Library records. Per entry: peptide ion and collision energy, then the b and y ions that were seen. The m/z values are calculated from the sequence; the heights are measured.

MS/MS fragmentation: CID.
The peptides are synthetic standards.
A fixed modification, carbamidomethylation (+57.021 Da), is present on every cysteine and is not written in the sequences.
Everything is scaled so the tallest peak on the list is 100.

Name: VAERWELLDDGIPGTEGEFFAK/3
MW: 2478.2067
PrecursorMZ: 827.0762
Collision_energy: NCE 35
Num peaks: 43
321.1683 1 y5²⁺
365.2183 1 y3
386.1928 1 b6²⁺
414.2003 1 y7²⁺
464.7242 1 y8²⁺
493.2349 1 y9²⁺
499.2769 1 b8²⁺
512.2867 2 y4
541.7613 99 y10²⁺
598.3033 2 y11²⁺
614.3038 3 b10²⁺
642.8146 29 b11²⁺
684.3275 1 y13²⁺
698.3508 8 y6
699.3566 44 b12²⁺
747.8830 3 b13²⁺
771.3784 4 b6
776.3937 2 b14²⁺
798.3831 1 y15²⁺
884.4625 3 b7
891.4388 2 b16²⁺
919.4464 1 y17²⁺
919.9496 1 b17²⁺
928.4411 2 y8
984.4709 3 b18²⁺
985.4625 5 y9
997.5466 3 b8
1012.4860 1 y18²⁺
1058.0051 2 b19²⁺
1082.5153 100 y10
1090.5366 1 y19²⁺
1112.5735 2 b9
1131.5393 2 b20²⁺
1155.0579 1 y20²⁺
1167.0579 3 b21²⁺
1190.5764 1 y21²⁺
1195.5994 1 y11
1227.6005 1 b10
1252.6208 1 y12
1284.6219 11 b11
1367.6478 1 y13
1397.7059 31 b12
1482.6747 1 y14

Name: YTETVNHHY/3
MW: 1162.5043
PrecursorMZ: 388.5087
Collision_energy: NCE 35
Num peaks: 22
160.0737 1 y2²⁺
182.0812 4 y1
228.6031 1 y3²⁺
265.1183 15 b2
285.6246 3 y4²⁺
319.1401 2 y2
335.1588 2 y5²⁺
385.6826 1 y6²⁺
394.1609 1 b3
423.1931 1 b7²⁺
450.2039 86 y7²⁺
456.1990 2 y3
491.7225 9 b8²⁺
495.2086 3 b4
500.7278 100 y8²⁺
570.2419 8 y4
594.2770 1 b5
669.3104 1 y5
708.3199 1 b6
770.3580 2 y6
845.3788 1 b7
899.4006 1 y7

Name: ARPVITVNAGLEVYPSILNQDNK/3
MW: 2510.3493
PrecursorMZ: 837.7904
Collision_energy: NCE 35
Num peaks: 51
261.1557 1 y2
325.1983 1 b3
369.2371 1 b7²⁺
376.1827 2 y3
424.2667 1 b4
426.2585 1 b8²⁺
461.7771 1 b9²⁺
466.2458 1 y8²⁺
490.2878 3 b10²⁺
504.2412 2 y4
514.7722 23 y9²⁺
537.3508 6 b5
546.8298 8 b11²⁺
596.3038 11 y10²⁺
611.3511 36 b12²⁺
618.2842 18 y5
638.3984 3 b6
645.8381 4 y11²⁺
660.8853 58 b13²⁺
710.3594 3 y12²⁺
731.3682 16 y6
737.4669 4 b7
742.4170 91 b14²⁺
766.9014 2 y13²⁺
790.9434 4 b15²⁺
795.4121 2 y14²⁺
830.9307 1 y15²⁺
834.4594 1 b16²⁺
844.4523 2 y7
851.5098 2 b8
922.5469 2 b9
931.4843 7 y8
979.5684 5 b10
988.0102 1 y18²⁺
1028.5371 100 y9
1068.5942 9 b20²⁺
1092.6523 5 b11
1094.0864 3 y20²⁺
1191.6005 41 y10
1220.6633 1 y22²⁺
1221.6949 6 b12
1290.6688 8 y11
1320.7634 9 b13
1419.7114 3 y12
1483.8268 8 b14
1532.7955 1 y13
1580.8795 1 b15
1589.8170 1 y14
1660.8541 1 y15
1667.9115 1 b16
1774.8970 1 y16

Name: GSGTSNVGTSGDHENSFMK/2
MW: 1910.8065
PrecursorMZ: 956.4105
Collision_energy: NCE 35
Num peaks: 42
278.1533 1 y2
303.1299 1 b4
390.1619 1 b5
425.2217 3 y3
504.2049 1 b6
512.2537 5 y4
576.2429 1 y10²⁺
579.2445 1 b13²⁺
603.2733 5 b7
626.2966 10 y5
655.2775 2 y12²⁺
660.2947 1 b8
700.7873 1 b15²⁺
704.8117 2 y13²⁺
744.3033 3 b16²⁺
755.3392 9 y6
761.8332 9 y14²⁺
805.3492 15 y15²⁺
817.8375 1 b17²⁺
848.3745 3 b10
855.8730 20 y16²⁺
883.3577 4 b18²⁺
884.3838 14 y17²⁺
892.3982 31 y7
927.8998 2 y18²⁺
1007.4251 4 y8
1020.4229 8 b12
1064.4465 20 y9
1151.4786 30 y10
1157.4818 7 b13
1252.5262 18 y11
1286.5244 10 b14
1309.5477 100 y12
1400.5673 7 b15
1408.6162 16 y13
1487.5994 4 b16
1522.6591 5 y14
1609.6912 3 y15
1634.6677 6 b17
1710.7388 1 y16
1765.7083 5 b18
1767.7603 1 y17

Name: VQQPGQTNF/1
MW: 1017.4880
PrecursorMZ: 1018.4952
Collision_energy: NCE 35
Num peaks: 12
356.1928 1 b3
381.1768 1 y3
453.2456 1 b4
509.2354 1 y4
510.2671 1 b5
566.2569 1 y5
638.3256 6 b6
663.3097 100 y6
739.3734 6 b7
791.3682 19 y7
853.4163 6 b8
919.4268 1 y8

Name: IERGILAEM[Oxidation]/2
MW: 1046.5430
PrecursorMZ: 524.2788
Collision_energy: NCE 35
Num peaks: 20
166.0532 30 y1
243.1339 4 b2
285.1739 1 b5²⁺
295.0958 25 y2
366.1329 52 y3
377.2345 1 b7²⁺
399.2350 8 b3
403.2155 1 y7²⁺
441.7558 5 b8²⁺
456.2565 2 b4
467.7368 2 y8²⁺
479.2170 35 y4
569.3406 48 b5
592.3011 1 y5
649.3225 6 y6
682.4246 100 b6
753.4617 76 b7
805.4236 12 y7
882.5043 76 b8
934.4662 2 y8

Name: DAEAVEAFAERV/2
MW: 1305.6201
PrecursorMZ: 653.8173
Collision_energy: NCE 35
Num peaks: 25
187.0713 1 b2
274.1874 3 y2
316.1139 2 b3
387.1510 4 b4
403.2299 4 y3
411.2112 1 y7²⁺
460.7455 1 y8²⁺
474.2671 8 y4
486.2195 9 b5
496.2640 1 y9²⁺
560.7853 1 y10²⁺
595.2778 100 b11²⁺
615.2620 5 b6
621.3355 6 y5
686.2991 6 b7
692.3726 6 y6
821.4152 13 y7
833.3676 8 b8
904.4047 5 b9
920.4836 4 y8
991.5208 2 y9
1033.4473 5 b10
1120.5634 1 y10
1189.5483 1 b11
1191.6005 1 y11

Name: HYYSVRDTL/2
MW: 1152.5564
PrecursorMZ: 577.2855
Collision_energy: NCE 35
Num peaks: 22
233.1496 1 y2
276.1161 1 b4²⁺
301.1295 50 b2
302.1767 5 y5²⁺
345.6927 1 y6²⁺
348.1765 1 y3
403.7008 3 b6²⁺
427.2243 1 y7²⁺
461.2143 10 b7²⁺
464.1928 5 b3
504.2776 4 y4
508.7560 1 y8²⁺
511.7382 13 b8²⁺
551.2249 1 b4
603.3461 3 y5
650.2933 1 b5
690.3781 22 y6
806.3944 1 b6
853.4414 100 y7
921.4213 1 b7
1016.5048 32 y8
1022.4690 1 b8